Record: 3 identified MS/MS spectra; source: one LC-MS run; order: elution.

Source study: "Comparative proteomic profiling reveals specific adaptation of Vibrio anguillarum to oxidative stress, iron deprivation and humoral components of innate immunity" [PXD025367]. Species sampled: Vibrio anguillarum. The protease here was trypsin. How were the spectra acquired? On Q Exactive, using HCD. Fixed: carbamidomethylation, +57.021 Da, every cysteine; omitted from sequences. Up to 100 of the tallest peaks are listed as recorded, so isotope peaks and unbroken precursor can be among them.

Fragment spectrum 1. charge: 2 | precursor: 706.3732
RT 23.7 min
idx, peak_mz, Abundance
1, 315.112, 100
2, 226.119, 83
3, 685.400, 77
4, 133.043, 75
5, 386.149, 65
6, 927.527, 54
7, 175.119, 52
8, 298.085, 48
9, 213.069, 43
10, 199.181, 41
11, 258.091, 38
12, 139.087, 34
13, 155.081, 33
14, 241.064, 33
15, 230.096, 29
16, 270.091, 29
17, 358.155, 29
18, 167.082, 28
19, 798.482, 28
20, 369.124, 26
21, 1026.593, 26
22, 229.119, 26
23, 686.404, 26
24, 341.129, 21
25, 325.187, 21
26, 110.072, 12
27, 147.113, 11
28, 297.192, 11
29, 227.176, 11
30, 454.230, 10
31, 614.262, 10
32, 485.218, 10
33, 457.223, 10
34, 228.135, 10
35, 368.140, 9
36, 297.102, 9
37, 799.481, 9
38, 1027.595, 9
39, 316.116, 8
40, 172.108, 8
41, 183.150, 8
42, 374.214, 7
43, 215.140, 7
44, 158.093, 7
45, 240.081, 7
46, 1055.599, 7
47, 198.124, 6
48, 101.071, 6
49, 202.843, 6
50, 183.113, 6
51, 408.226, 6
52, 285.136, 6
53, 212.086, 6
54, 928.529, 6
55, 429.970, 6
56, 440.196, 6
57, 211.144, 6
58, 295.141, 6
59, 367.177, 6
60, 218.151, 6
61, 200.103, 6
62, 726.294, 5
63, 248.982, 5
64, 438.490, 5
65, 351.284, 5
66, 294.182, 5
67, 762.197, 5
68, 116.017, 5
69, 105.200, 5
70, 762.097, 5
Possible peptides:
1. CPGAVELPLTAQR (confidence 99%)
Modified residues: only the fixed ones | Theoretical neutral mass: 1410.7289 Da | Intensity explained: 66% | Backbone bonds with an ion: 8 of 12 | Taxon: Vibrio anguillarum
Fragment ions: 175.119 -> y1, 374.214 -> y3, 685.400 -> y6, 798.482 -> y7, 927.527 -> y8, 1026.593 -> y9, 258.091 -> b2, 315.112 -> b3, 386.149 -> b4, 485.218 -> b5, 614.262 -> b6, 158.093 -> y1-NH3, 240.081 -> b2-H2O, 297.102 -> b3-H2O, 368.140 -> b4-H2O, 133.043 -> a1, 230.096 -> a2, 358.155 -> a4, 457.223 -> a5, 155.081 -> internal-PG, 172.108 -> internal-AQ-CO, 183.150 -> internal-LP-CO, 200.103 -> internal-AQ, 211.144 -> internal-LP, 215.140 -> internal-LT, 226.119 -> internal-PGA, 228.135 -> internal-GAV, 229.119 -> internal-VE, 325.187 -> internal-PGAV, 454.230 -> internal-PGAVE, 101.071 -> Imm-Q, 316.116 -> b3 M+1, 686.404 -> y6 M+1, 799.481 -> y7 M+1, 928.529 -> y8 M+1, 1027.595 -> y9 M+1

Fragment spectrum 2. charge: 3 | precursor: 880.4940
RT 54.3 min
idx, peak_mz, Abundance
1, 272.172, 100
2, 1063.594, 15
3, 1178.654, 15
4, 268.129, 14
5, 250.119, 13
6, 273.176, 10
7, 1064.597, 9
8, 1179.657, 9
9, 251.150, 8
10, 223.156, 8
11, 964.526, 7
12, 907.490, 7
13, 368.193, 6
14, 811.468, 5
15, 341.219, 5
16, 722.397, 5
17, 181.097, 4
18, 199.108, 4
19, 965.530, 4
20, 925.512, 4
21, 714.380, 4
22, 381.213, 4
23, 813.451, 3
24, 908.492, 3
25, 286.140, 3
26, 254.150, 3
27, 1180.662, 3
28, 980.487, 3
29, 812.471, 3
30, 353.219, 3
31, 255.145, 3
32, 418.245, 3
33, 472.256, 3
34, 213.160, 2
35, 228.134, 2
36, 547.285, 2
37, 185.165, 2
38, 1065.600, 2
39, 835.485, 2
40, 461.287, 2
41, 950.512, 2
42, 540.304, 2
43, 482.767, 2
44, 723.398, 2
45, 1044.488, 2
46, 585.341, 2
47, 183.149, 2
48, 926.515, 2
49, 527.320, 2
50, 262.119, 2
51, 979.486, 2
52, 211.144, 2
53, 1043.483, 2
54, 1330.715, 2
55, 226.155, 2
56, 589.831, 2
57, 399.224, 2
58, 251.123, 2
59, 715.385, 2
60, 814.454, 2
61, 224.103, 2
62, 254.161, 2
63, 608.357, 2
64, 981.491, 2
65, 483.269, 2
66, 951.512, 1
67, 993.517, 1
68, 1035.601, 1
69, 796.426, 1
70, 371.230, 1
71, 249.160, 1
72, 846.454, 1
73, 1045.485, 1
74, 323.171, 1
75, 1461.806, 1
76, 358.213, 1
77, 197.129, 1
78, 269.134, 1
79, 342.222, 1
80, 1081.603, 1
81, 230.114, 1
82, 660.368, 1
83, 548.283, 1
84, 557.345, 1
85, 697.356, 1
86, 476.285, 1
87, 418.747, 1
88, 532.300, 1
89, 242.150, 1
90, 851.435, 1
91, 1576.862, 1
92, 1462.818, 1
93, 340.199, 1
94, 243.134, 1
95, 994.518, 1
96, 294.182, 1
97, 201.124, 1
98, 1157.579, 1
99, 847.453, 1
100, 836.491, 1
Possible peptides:
1. HIPIFNLEVPTSLPGVNPTILDPR (confidence 99%)
Modified residues: none | Theoretical neutral mass: 2638.4483 Da | Intensity explained: 77% | Backbone bonds with an ion: 12 of 23 | Taxon: Vibrio anguillarum
Fragment ions: 272.172 -> y2, 811.468 -> y7, 925.512 -> y8, 1081.603 -> y10, 1178.654 -> y11, 589.831 -> y11++, 1576.862 -> y15, 251.150 -> b2, 461.287 -> b4, 608.357 -> b5, 722.397 -> b6, 835.485 -> b7, 418.245 -> b7++, 964.526 -> b8, 482.767 -> b8++, 1063.594 -> b9, 532.300 -> b9++, 1461.806 -> b13, 254.161 -> y2-H2O, 255.145 -> y2-NH3, 1330.715 -> b12-H2O, 223.156 -> a2, 1035.601 -> a9, 181.097 -> internal-PT-H2O, 183.149 -> internal-IP-CO, 197.129 -> internal-VP, 199.108 -> internal-PT, 201.124 -> internal-SL, 211.144 -> internal-IP, 228.134 -> internal-NL, 243.134 -> internal-LE, 254.150 -> internal-PGV, 262.119 -> internal-FN, 268.129 -> internal-PTS-H2O, 286.140 -> internal-PTS, 358.213 -> internal-PIF, 368.193 -> internal-PGVN, 399.224 -> internal-PTSL, 472.256 -> internal-PIFN, 540.304 -> internal-PTILD, 585.341 -> internal-PIFNL, 714.380 -> internal-PIFNLE, 269.134 -> internal-PTS-H2O M+1, 273.176 -> y2 M+1, 418.747 -> b7++ M+1, 483.269 -> b8++ M+1, 715.385 -> internal-PIFNLE M+1, 723.398 -> b6 M+1, 812.471 -> y7 M+1, 836.491 -> b7 M+1, 926.515 -> y8 M+1, 965.530 -> b8 M+1, 1064.597 -> b9 M+1, 1065.600 -> b9 M+2, 1179.657 -> y11 M+1, 1180.662 -> y11 M+2, 1462.818 -> b13 M+1

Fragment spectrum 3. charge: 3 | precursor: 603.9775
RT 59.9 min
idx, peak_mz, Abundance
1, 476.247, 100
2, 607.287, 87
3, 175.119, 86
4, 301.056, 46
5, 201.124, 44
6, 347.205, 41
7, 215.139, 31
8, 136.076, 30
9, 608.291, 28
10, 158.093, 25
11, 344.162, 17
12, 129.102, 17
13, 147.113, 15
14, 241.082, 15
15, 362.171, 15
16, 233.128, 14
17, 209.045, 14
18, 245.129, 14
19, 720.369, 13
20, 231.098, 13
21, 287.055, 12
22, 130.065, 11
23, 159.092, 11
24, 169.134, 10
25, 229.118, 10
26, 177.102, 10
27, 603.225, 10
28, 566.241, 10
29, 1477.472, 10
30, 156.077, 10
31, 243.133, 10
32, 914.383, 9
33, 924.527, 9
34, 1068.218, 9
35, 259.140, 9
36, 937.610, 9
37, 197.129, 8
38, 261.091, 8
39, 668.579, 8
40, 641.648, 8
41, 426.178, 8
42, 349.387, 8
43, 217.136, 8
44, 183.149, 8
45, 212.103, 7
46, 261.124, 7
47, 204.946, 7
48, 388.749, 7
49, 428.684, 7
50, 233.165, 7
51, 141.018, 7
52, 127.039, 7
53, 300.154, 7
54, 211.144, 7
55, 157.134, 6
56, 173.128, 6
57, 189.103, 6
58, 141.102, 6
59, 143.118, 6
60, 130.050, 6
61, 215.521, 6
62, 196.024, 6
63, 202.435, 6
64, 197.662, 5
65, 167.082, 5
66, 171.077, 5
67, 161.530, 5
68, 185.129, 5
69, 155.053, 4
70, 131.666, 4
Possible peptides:
1. FPIPYTIEEIMEATR (confidence 90%)
Modified residues: none | Theoretical neutral mass: 1808.9019 Da | Intensity explained: 54% | Backbone bonds with an ion: 6 of 14 | Taxon: Vibrio anguillarum
Fragment ions: 175.119 -> y1, 347.205 -> y3, 476.247 -> y4, 607.287 -> y5, 720.369 -> y6, 245.129 -> b2, 158.093 -> y1-NH3, 259.140 -> y2-NH3, 217.136 -> a2, 183.149 -> internal-PI-CO, 197.129 -> internal-TI-H2O, 211.144 -> internal-PI, 215.139 -> internal-TI, 233.128 -> internal-PY-CO, 243.133 -> internal-IE, 261.091 -> internal-ME, 261.124 -> internal-PY, 344.162 -> internal-PYT-H2O, 362.171 -> internal-PYT, 136.076 -> Imm-Y, 608.291 -> y5 M+1